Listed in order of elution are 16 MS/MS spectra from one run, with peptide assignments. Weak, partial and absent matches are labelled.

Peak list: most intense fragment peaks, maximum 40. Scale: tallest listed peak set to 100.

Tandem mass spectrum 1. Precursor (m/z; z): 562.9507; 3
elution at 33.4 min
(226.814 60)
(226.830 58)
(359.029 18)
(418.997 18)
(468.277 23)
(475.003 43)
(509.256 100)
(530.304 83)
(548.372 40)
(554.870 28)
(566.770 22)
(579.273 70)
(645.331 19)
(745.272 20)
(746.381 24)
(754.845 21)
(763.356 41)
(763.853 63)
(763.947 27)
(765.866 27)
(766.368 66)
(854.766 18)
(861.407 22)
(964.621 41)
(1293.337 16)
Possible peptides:
  (tmtpro)-YSN(deam)RDTDLQNR (very likely)
Modifications: a TMTpro tag on the N-terminus and deamidation on N3 | Molecular formula: C63[13C]7H112N20[15N]2O26 | Cleavages seen: 7 of 10 | Organism: Bdellovibrio bacteriovorus
Peaks accounted for:
y8 2+ 509.26
y4 530.30
b7 2+ 579.27
y6 746.38
b1 468.28
y9 2+ 566.77
y7 861.41
y5 645.33

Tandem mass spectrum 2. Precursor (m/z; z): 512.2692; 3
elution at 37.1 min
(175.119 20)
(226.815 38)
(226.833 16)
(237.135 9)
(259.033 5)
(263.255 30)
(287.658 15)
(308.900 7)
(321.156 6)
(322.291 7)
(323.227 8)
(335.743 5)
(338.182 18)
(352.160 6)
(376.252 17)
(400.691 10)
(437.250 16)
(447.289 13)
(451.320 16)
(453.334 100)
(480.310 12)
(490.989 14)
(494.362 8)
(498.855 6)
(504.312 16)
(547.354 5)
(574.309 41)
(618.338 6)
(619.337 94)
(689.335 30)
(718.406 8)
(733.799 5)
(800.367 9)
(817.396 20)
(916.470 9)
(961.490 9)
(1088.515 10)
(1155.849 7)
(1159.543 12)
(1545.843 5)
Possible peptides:
  (tmtpro)-AAGDVQDHVYR (near certain)
Modifications: a TMTpro tag on the N-terminus | Molecular formula: C60[13C]7H104N18[15N]2O21 | Cleavages seen: 10 of 10 | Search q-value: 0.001 | Organism: Bdellovibrio bacteriovorus
Peaks accounted for:
b4 619.34
y4 574.31
y5 689.34
y6 817.40
y1 175.12
y2 338.18
b1 376.25
y3 437.25
b3 504.31
y4 2+ 287.66
b2 447.29
y10 1159.54
y6-NH3 2+ 400.69
y9 1088.52
int. HV 237.14
b7 961.49
y7 916.47
y6-NH3 800.37
b5 718.41
int. DHV 352.16
y2-NH3 321.16

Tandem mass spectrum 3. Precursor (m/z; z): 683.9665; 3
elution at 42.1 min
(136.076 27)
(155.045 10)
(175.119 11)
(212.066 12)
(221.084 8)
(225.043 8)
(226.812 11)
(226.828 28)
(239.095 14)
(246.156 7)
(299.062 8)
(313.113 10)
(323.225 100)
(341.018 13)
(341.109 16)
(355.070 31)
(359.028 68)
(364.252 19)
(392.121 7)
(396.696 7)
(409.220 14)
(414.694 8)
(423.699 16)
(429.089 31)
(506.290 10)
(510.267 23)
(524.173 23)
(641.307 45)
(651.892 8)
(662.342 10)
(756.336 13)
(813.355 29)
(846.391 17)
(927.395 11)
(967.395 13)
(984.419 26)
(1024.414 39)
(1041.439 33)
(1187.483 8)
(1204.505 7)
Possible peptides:
  (tmtpro)-GNGEN(-nh3)SYGGNGDMTYAR (likely)
Peaks accounted for:
y5 641.31
y10-NH3 1024.41
y10 1041.44
y7 813.36
Y immonium 136.08
y9 984.42
y4 510.27
b6 846.39
y3 409.22
y6 756.34
y9-NH3 967.40
y1 175.12
y8 927.40
b4 662.34
y11-NH3 1187.48
y11 1204.51
y2 246.16

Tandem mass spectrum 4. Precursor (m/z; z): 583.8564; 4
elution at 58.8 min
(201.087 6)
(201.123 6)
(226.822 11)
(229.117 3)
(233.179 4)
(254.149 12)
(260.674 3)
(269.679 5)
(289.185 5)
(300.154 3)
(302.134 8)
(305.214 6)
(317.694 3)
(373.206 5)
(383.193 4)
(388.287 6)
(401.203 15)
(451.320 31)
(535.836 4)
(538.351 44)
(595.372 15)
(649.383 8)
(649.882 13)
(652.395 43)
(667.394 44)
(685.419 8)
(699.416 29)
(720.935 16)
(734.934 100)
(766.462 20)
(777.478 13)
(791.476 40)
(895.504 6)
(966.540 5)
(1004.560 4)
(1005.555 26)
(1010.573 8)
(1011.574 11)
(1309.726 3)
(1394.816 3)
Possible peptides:
  ALK(tmtpro)EPARPMVAIVGGSK(tmtpro) (near certain)
Modifications: a TMTpro tag on K3 and a TMTpro tag on K17 | Molecular formula: C92[13C]14H184N24[15N]4O27S | Cleavages seen: 9 of 16 | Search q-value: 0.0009
Peaks accounted for:
b11 2+ 734.93
y2 538.35
y4 652.40
b12 2+ 791.48
y1 451.32
b10 2+ 699.42
y3 595.37
b9 2+ 649.88
cleaved tag 305.21
y3-H2O 2+ 289.19
y2 2+ 269.68
b7 2+ 535.84
y4-H2O 2+ 317.69
y2-H2O 2+ 260.67

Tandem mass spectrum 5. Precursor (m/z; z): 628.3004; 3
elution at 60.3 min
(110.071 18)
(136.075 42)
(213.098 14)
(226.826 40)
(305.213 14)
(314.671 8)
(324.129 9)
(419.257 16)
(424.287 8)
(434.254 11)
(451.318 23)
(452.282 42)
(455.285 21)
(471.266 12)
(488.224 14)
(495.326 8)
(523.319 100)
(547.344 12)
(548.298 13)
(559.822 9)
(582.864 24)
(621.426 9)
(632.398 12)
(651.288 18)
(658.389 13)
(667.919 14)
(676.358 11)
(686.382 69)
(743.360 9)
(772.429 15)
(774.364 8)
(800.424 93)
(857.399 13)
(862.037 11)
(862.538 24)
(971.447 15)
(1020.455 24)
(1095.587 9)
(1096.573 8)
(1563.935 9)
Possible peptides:
  (tmtpro)-NEQDGGDLVYFQGH (near certain)
Modifications: a TMTpro tag on the N-terminus | Molecular formula: C76[13C]7H120N20[15N]2O28 | Cleavages seen: 7 of 13 | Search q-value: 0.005
Peaks accounted for:
Y immonium 136.08
b7 1020.46
y5 651.29
H immonium 110.07
b1 419.26
y2 213.10
cleaved tag 305.21
y4 488.22
b2 548.30
b3 676.36
y3-NH3 324.13
b4-NH3 774.36

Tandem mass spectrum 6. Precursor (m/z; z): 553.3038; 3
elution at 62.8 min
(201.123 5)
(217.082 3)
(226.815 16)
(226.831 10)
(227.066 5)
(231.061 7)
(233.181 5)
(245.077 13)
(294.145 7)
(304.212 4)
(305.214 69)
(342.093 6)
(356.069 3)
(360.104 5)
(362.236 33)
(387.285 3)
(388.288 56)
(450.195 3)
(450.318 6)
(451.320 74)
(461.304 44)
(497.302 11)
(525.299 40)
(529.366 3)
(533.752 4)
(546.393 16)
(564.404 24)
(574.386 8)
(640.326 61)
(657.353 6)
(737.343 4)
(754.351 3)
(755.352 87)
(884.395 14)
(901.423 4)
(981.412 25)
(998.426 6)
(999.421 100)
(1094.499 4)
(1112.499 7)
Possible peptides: none found

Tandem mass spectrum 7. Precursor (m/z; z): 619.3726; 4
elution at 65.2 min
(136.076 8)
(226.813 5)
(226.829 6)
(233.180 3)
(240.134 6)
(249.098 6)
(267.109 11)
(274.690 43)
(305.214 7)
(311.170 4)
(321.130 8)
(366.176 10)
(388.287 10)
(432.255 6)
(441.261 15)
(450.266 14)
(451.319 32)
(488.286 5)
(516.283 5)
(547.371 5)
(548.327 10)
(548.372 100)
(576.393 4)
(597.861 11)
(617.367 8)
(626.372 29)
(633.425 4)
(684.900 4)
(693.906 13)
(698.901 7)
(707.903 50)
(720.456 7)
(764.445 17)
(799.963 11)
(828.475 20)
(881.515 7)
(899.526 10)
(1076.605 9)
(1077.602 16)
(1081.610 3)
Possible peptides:
  EHVTK(tmtpro)PVVGYIAGVTAPK(tmtpro) (near certain)
Modifications: a TMTpro tag on K5 and a TMTpro tag on K18 | Molecular formula: C102[13C]14H190N24[15N]4O30 | Cleavages seen: 13 of 17 | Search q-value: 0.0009
Peaks accounted for:
y2 548.37
b10 2+ 707.90
y2 2+ 274.69
y1 451.32
b9 2+ 626.37
b13 2+ 828.48
b11 2+ 764.45
b5-H2O 2+ 441.26
b5 2+ 450.27
b2 267.11
b12 2+ 799.96
b8 2+ 597.86
b7 2+ 548.33
b5 899.53
b3 366.18
Y immonium 136.08
b9-H2O 2+ 617.37
b10-H2O 2+ 698.90
b5-H2O 881.52
cleaved tag 305.21
y4 720.46
b2-H2O 249.10
int. PVVGY 516.28
int. VTK(tmtpro) 633.43

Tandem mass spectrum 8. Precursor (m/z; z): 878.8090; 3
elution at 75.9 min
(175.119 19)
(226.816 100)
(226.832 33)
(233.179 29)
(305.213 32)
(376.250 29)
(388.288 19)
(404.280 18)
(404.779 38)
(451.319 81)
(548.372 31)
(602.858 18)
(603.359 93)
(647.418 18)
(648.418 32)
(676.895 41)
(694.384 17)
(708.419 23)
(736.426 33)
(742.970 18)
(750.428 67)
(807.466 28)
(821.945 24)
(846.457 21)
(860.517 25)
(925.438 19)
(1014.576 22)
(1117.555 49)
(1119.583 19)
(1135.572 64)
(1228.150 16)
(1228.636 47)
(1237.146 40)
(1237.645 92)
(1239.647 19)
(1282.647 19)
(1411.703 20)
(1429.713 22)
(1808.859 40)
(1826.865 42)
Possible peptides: no reliable match

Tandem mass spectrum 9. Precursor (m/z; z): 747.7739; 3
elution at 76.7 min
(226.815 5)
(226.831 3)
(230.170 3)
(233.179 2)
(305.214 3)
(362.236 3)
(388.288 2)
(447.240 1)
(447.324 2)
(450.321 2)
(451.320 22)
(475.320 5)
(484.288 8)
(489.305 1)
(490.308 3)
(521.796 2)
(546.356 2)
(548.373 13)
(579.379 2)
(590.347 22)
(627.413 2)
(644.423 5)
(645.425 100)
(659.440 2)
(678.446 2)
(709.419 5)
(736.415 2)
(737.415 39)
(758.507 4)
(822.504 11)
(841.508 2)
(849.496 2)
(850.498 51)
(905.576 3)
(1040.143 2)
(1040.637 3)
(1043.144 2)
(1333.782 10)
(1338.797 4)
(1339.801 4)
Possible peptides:
  (tmtpro)-VAALN(deam)GAGTLQVYVQK(tmtpro) (likely)
Peaks accounted for:
y1 451.32
b2 475.32
y9 1339.80
cleaved tag 305.21
y2 579.38
b4 659.44
b3 546.36
y4 841.51
y3 678.45
a2 447.32

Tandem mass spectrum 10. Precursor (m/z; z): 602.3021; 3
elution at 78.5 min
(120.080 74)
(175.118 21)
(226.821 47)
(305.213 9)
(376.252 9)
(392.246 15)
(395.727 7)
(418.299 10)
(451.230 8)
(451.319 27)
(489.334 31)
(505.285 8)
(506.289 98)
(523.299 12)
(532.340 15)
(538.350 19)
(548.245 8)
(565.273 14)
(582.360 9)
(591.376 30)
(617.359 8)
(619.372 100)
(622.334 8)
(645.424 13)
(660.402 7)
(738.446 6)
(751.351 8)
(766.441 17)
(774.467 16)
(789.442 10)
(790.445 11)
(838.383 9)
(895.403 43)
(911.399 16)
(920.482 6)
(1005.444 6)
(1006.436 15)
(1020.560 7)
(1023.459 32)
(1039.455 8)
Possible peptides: none found

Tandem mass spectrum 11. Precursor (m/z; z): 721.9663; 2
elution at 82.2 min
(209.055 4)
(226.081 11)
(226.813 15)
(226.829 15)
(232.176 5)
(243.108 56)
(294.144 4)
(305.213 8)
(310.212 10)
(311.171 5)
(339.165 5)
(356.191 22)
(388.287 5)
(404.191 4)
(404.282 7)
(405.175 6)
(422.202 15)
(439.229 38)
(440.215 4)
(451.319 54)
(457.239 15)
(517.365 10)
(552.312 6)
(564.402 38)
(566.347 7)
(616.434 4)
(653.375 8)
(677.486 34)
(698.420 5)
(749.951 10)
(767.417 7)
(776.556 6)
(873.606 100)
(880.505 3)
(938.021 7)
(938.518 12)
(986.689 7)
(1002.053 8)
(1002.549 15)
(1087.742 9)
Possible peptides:
  NQITLPVILK(tmtpro) (near certain)
Modifications: a TMTpro tag on K10 | Molecular formula: C61[13C]7H120N14[15N]2O17 | Cleavages seen: 8 of 9 | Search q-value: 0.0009
Peaks accounted for:
y5 873.61
b2 243.11
y1 451.32
b4-H2O 439.23
y2 564.40
y3 677.49
b3 356.19
b4 457.24
b2-NH3 226.08
int. LPV 310.21
y7 1087.74
cleaved tag 305.21
y6 986.69
y4 776.56
b5-H2O 552.31
b3-NH3 339.17
b4-NH3 440.22

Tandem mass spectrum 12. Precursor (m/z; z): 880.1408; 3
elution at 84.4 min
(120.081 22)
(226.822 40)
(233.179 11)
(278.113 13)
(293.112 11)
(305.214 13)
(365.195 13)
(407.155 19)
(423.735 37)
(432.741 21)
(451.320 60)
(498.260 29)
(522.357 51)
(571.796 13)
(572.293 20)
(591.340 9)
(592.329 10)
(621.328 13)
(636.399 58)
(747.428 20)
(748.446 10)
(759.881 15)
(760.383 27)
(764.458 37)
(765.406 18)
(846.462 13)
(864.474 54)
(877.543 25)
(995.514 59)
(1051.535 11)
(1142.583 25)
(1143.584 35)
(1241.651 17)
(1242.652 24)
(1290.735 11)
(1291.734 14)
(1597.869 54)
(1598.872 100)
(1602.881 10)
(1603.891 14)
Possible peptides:
  (tmtpro)-QGTSSVMFVN(deam)YEILQNAK(tmtpro) (toss-up)
  (tmtpro)-QGTSSVMFVNYEILQNAK(tmtpro) picked at isotope +1 (toss-up)
The extra dalton could be deamidation or an isotope peak.
Organism: Bdellovibrio bacteriovorus
Peaks accounted for, taking the likeliest candidate:
y1 451.32
b7 995.51
y3 636.40
b6 864.47
y2 522.36
y4 764.46
b8 13C 1143.58
y5 877.54
b8 1142.58
b9 13C 1242.65
F immonium 120.08
y4-NH3 747.43
b5 765.41
b9 1241.65
b6-H2O 846.46
cleaved tag 305.21
int. YE 293.11
b3 591.34

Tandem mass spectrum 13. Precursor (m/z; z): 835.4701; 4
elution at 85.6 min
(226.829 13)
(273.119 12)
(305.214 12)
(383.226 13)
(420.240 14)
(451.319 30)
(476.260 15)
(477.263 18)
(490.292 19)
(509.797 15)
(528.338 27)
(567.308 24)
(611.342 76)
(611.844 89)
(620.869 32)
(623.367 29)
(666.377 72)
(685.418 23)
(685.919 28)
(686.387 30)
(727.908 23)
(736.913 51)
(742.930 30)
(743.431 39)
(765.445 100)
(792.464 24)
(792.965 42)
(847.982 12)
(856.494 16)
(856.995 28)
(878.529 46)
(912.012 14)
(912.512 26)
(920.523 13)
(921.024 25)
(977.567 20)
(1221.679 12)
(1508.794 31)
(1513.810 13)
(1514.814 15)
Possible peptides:
  (tmtpro)-DFVVLTGNAYLQQVDSNIK(tmtpro)GDK(tmtpro) picked at isotope +2 (very likely)
Modifications: a TMTpro tag on the N-terminus, a TMTpro tag on K19 and a TMTpro tag on K22 | Molecular formula: C131[13C]21H245N31[15N]6O45 | Cleavages seen: 14 of 21 | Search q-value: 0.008
Peaks accounted for:
b4 765.45
b3 666.38
b5 878.53
y9 2+ 13C 792.97
y8 2+ 13C 743.43
y8 2+ 742.93
y1 451.32
y3 623.37
y10 2+ 13C 857.00
y7 2+ 13C 685.92
y4 2+ 528.34
y11-NH3 2+ 13C 912.51
y11 2+ 13C 921.02
y9 2+ 792.46
b2 567.31
y7 2+ 685.42
y10 2+ 856.49
y11-NH3 2+ 912.01
b1 420.24
y11 2+ 920.52
int. TGN 273.12
cleaved tag 305.21
y10-NH3 2+ 847.98
b9 1221.68

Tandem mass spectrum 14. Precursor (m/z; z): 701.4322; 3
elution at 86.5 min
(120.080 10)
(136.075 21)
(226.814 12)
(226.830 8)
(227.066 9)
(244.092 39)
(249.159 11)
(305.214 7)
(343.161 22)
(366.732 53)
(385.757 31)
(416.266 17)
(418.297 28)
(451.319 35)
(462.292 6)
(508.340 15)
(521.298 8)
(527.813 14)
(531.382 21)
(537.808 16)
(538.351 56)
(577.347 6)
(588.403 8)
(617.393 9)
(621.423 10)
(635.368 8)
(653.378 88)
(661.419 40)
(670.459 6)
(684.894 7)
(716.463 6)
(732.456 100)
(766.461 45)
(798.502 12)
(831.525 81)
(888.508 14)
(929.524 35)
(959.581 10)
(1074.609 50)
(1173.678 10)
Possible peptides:
  (tmtpro)-AVAAVN(deam)GPIAQALIGK(tmtpro) (toss-up)
  (tmtpro)-AVAAVN(deam)GPIAQAILGK(tmtpro) (toss-up)
These differ only by I and L, which have the same mass.
Peaks accounted for, taking the likeliest candidate:
y1 451.32
y2 508.34
b7 888.51
y3 621.42
b4 617.39
cleaved tag 305.21
b5 716.46

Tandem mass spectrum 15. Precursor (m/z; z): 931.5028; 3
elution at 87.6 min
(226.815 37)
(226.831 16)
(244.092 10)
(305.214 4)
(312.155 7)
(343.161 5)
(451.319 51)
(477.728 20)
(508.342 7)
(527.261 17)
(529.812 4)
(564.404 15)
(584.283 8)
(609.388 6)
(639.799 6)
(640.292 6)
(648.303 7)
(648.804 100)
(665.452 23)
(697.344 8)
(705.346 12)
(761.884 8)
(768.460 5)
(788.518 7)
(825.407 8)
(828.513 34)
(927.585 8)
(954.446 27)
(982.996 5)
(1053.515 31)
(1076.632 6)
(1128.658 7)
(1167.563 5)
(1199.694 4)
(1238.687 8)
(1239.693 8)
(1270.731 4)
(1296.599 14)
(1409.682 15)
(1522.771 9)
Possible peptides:
  (tmtpro)-SSW(diox)QEVNELIAASNVYTIK(tmtpro) (very likely)
Modifications: a TMTpro tag on the N-terminus, dioxidation on W3 and a TMTpro tag on K19 | Molecular formula: C112[13C]14H200N26[15N]4O40 | Cleavages seen: 15 of 18 | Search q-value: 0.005
Peaks accounted for:
y1 451.32
y4 828.51
b6 1053.52
b5 954.45
y3 665.45
y2 564.40
b9 1409.68
b8 1296.60
int. NE 244.09
b10 1522.77
y5 927.59
b4 825.41
b3 697.34
y7 1128.66
b7 1167.56
int. EVN 343.16
y9 1270.73
y8 1199.69
cleaved tag 305.21

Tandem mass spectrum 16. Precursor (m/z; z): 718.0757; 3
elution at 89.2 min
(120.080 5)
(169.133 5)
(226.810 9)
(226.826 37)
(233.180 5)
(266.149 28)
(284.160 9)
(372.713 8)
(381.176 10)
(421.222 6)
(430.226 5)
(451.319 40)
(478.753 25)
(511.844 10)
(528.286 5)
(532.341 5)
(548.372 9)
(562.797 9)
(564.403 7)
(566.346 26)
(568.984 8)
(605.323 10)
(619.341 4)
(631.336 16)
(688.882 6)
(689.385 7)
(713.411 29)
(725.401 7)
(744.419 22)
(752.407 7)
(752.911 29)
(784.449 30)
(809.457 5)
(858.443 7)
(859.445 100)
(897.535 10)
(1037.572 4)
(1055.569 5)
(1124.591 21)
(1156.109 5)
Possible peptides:
  (tmtpro)-D(-h2o)ATGIDPVSLIAFDK(tmtpro) (toss-up)
  (tmtpro)-DAT(-h2o)GIDPVSLIAFDK(tmtpro) (toss-up)
The site of the modification is ambiguous.
Peaks accounted for, taking the likeliest candidate:
b6 859.45
y1 451.32
y4 784.45
y3 713.41
int. PVS-H2O 266.15
y2 566.35
b5 744.42
b9-H2O 1124.59
b4 631.34
y5 897.54
int. PVS 284.16
F immonium 120.08
b8 1055.57

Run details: Digestion of the proteins employed trypsin. Data were collected on Orbitrap Fusion Lumos.